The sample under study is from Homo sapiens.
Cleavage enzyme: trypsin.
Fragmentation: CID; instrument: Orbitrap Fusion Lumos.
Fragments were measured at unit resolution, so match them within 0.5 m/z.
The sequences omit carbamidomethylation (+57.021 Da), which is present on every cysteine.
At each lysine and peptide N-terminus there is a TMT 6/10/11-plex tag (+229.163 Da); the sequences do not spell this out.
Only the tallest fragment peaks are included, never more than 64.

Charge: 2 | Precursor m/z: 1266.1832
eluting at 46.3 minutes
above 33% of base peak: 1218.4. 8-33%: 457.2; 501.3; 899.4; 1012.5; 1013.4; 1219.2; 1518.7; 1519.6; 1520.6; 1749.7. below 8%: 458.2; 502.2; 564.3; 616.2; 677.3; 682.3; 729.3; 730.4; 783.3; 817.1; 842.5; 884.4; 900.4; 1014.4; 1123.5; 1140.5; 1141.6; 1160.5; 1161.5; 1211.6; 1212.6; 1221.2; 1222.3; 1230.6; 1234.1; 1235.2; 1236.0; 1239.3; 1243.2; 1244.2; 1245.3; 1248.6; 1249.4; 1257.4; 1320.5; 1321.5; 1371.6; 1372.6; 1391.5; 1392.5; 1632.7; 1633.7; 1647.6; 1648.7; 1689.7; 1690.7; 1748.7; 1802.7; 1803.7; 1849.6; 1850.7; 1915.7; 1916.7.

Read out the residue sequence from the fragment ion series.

With a charge of 2+, the precursor at m/z 1266.1832 amounts to 2530.352 Da as a neutral molecule.

y ladder from the C-terminus, baseline water + proton = 19.018:
y? 501.3: +482.3 = a gap (residues unknown)
y? 616.2: +114.9 = D
y? 729.3: +113.1 = L/I
y? 842.5: +113.2 = L/I
y? 899.4: +56.9 = G
y? 1012.5: +113.1 = L/I
y? 1140.5: +128.0 = Q
y? 1211.6: +71.1 = A
y? 1371.6: +160.0 = C(+57.02)
y? 1518.7: +147.1 = F
y? 1748.7: +230.0 = a gap that may be D + D, or E + T, or M + V (this step gives no order)
From the end of the y ladder to the whole peptide (MH+): 782.7 = a gap (residues unknown)

b series, N-terminal end first, starting from the mass of a proton (1.007):
b2 457.2: +456.2 = a gap that may be A + R, or L/I + N, or Q + V, after taking off the terminal +229.16 (this step gives no order)
b4 682.3: +225.1 = a gap that may be P + Q (this step gives no order)
b5 783.3: +101.0 = T
b6 884.4: +101.1 = T
b7 1013.4: +129.0 = E
b8 1160.5: +147.1 = F
b9 1320.5: +160.0 = C(+57.02)
b10 1391.5: +71.0 = A
b11 1519.6: +128.1 = Q
b12 1632.7: +113.1 = L/I
b13 1689.7: +57.0 = G
b14 1802.7: +113.0 = L/I
b15 1915.7: +113.0 = L/I

So far the sequence reads [456.2 Da][225.1 Da]TTEFCAQLGLLD[482.3 Da], with masses in place of the unread parts. L is written for L/I.

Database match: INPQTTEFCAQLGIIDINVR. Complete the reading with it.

[TMT6plex]-IN weighs 456.290, for the gap of 456.2.
PQ weighs 225.111, for the gap of 225.1.
INVR weighs 482.297, for the gap of 482.3.
The peptide's calculated mass is 2530.342 Da.

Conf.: 0.99
Labelled peaks: b2 (457.2), b2+i (458.2), y4 (501.3), y4+i (502.2), y5 (616.2), b4 (682.3), y6 (729.3), y6+i (730.4), b5 (783.3), y7 (842.5), b6 (884.4), y8 (899.4), y8+i (900.4), y9 (1012.5), b7 (1013.4), b7+i (1014.4), y10-NH3 (1123.5), y10 (1140.5), y10+i (1141.6), b8 (1160.5), b8+i (1161.5), y11 (1211.6), y11+i (1212.6), b9 (1320.5), b9+i (1321.5), y12 (1371.6), y12+i (1372.6), b10 (1391.5), b10+i (1392.5), y13 (1518.7), b11 (1519.6), b11+i (1520.6), b12 (1632.7), b12+i (1633.7), b13 (1689.7), b13+i (1690.7), y15 (1748.7), b14 (1802.7), b14+i (1803.7), b15 (1915.7), b15+i (1916.7)